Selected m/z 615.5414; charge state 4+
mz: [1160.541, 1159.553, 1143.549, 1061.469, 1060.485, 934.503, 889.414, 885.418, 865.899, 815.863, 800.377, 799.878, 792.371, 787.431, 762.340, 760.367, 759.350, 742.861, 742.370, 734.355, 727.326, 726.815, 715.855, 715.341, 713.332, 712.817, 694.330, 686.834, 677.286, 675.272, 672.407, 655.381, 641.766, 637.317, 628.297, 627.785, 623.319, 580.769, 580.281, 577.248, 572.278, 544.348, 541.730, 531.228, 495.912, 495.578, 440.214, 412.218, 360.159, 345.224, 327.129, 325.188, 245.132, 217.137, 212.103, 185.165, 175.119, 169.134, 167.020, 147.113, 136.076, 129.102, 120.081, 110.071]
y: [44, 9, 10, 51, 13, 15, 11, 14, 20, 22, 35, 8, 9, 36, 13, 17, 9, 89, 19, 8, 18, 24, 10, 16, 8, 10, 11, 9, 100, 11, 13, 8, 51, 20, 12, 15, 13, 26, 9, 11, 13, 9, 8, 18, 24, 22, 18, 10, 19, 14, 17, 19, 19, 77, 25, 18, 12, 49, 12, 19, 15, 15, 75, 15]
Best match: FHDTSSPLMATQSSAETHWAVR
Certainty: 0.90
Mods: none
Calculated mass: 2458.1336 Da
Mass error: +1.2 ppm
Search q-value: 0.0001
From protein: Epidermal growth factor receptor substrate 15-like 1 (Eps15l1, Q60902)
Order taken from the database: F1-S6, P7-L8, M9-A10, T11-Q12, S13-W19, A20-V21
Explained peaks: 120.081 -> F immonium, 627.785 -> y11-NH3²⁺, 110.071 -> H immonium, 885.418 -> b8, 345.224 -> y3, 762.340 -> b21³⁺, 572.278 -> y10²⁺, 175.119 -> y1, 675.272 -> b6, 1143.549 -> y10, 686.834 -> y12²⁺
Likely interfering peptide: IMDPNIVGNEHYDVAR (3+, m/z 614.96): 245.132 -> b2, 360.159 -> b3, 889.414 -> y7, 1060.485 -> y9, 1159.553 -> y10

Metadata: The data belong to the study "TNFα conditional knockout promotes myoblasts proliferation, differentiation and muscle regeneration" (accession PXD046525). The sample was sourced from Mus musculus. Experimental condition: material: primary myoblasts; genotype: floxed control (Tnf flox); time: 2 days differentiation; extract: cytoplasmic protein fraction. Digestion protease: trypsin. MS instrument: Orbitrap Exploris 480 | fragmentation: HCD.